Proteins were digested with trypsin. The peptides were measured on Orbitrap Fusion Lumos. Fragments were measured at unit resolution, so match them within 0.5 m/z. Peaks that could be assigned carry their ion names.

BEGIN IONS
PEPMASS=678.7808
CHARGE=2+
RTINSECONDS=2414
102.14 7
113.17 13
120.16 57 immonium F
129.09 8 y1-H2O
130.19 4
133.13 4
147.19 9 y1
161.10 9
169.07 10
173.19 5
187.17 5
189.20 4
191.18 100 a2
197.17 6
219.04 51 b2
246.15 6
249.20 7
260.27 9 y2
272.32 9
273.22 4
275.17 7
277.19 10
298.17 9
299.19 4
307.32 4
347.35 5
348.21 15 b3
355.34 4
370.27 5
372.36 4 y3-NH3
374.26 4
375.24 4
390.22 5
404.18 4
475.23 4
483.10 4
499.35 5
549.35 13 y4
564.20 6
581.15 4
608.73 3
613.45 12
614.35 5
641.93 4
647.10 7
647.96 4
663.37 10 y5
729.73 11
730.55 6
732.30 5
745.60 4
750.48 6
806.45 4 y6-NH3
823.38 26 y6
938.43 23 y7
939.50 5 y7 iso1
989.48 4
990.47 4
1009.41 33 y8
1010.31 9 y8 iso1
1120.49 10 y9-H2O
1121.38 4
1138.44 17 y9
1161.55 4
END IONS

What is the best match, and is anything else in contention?
AFEADC(cam)NC(cam)ELK - 99%